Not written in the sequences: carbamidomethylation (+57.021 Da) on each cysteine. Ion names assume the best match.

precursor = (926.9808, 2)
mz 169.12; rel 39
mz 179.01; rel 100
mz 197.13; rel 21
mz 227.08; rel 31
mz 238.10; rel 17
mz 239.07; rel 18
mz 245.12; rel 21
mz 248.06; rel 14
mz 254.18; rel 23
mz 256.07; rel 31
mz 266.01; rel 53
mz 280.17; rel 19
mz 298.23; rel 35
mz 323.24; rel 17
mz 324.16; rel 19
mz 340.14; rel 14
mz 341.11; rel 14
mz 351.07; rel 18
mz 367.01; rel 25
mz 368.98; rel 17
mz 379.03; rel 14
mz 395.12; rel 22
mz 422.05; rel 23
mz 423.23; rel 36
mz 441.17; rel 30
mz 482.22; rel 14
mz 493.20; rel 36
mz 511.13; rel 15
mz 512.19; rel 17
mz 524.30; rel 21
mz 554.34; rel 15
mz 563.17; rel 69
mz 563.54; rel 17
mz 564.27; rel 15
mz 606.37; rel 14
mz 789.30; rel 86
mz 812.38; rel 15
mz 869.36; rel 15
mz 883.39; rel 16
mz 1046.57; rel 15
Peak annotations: [(179.01, "y1"), (248.06, "y2-H2O"), (266.01, "y2"), (367.01, "y3"), (493.20, "b6-H2O"), (511.13, "b6"), (563.17, "y5"), (606.37, "b7-H2O"), (789.30, "y7"), (1046.57, "b11-H2O")]
Call: AAPASILPFPVPEPVTSC - 90%
Modified residues: only the fixed ones; Monoisotopic mass: 1851.9441 Da; Cleavages seen: 6 of 17; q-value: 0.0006; Neutral mass: 1851.947 Da

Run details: Digestion: trypsin. Fragmentation type: HCD. Low-resolution MS/MS; allow 0.5 m/z on fragment masses.